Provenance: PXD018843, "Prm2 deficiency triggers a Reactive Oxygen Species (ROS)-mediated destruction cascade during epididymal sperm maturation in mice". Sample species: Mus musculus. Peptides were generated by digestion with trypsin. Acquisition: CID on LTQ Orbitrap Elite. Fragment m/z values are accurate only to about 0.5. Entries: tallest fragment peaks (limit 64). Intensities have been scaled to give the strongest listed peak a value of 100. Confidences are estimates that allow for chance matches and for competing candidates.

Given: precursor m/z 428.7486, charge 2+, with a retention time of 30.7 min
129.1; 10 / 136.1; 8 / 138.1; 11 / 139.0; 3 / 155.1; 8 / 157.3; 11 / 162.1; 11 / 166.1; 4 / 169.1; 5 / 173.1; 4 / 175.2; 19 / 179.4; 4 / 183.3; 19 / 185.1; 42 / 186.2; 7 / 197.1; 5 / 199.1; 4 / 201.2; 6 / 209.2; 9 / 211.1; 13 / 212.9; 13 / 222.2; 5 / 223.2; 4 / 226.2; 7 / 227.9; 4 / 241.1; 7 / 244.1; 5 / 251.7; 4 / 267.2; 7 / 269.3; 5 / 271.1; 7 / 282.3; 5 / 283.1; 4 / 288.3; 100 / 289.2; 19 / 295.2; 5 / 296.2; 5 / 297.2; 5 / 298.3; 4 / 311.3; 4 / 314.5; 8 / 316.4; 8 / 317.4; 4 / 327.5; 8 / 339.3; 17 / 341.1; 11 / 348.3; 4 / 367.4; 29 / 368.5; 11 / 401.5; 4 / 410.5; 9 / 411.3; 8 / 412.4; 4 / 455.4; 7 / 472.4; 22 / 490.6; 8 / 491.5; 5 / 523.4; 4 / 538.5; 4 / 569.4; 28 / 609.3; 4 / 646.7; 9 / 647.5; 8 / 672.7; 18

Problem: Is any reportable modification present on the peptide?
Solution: No, none.

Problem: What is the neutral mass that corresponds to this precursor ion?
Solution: 855.483 Da = 2 × (m/z − 1.00728).

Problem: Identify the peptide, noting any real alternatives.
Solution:
- LPGVSDIR (prob. 90%)

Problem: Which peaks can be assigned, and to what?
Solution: 157.3 is y1-H2O, 175.2 is y1, 183.3 is a2, 211.1 is b2, 288.3 is y2, 367.4 is b4, 472.4 is y4-H2O, 569.4 is b6

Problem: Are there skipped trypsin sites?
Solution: Missed cleavages: none.

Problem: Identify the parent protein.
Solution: Sperm-associated antigen 8 (Spag8, Q3V0Q6), residues 405 to 412.

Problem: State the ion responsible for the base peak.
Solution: The peak at m/z 288.3 is assigned to y2, which represents the last 2 residues (IR), charge 1+.

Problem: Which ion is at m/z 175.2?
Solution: The ion y1 accounts for m/z 175.2: the last residue (R), charge 1+.